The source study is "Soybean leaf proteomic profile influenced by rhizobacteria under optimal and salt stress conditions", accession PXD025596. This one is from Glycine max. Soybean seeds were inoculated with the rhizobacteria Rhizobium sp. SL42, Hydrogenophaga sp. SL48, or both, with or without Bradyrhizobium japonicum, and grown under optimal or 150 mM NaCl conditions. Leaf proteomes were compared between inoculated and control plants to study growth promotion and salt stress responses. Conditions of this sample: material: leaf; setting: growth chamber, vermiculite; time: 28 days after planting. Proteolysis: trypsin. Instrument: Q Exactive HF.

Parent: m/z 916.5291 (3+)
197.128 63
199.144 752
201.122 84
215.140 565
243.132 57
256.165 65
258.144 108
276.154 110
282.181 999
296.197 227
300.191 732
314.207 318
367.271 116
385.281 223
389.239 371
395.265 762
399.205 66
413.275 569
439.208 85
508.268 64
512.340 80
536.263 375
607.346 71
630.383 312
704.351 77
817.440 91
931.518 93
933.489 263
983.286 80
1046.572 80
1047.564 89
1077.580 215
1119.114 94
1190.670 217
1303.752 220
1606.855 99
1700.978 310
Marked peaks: 276.154 is y2 +EK, 389.239 is y3 +L, 630.383 is y6 +GAI, 933.489 is y9 +STD, 1046.572 is y10 +L, 1700.978 is y16, 199.144 is b2 +VV, 300.191 is b3 +T, 413.275 is b4 +I, 512.340 is b5 +V, 258.144 is y2-H2O, 282.181 is b3-H2O, 395.265 is b4-H2O, 385.281 is a4, 197.128 is internal VP, 201.122 is internal VT, 215.140 is internal TI, 243.132 is internal LE, 296.197 is internal VTI-H2O, 314.207 is internal VTI, 399.205 is internal PPGF, 439.208 is internal PGFH, 536.263 is internal PPGFH
ID: VVTIVPPGFHPAILFILSTDGAILEK
Conf.: 0.90
Formula: C132H211N29O34; Monoisotopic mass: 2746.5673 Da; Error: -0.7 ppm; Measured neutral mass: 2746.565 Da; Residues whose order the peaks leave open: P6-H10, P11-I16, S18-D20, G21-I23, E25-K26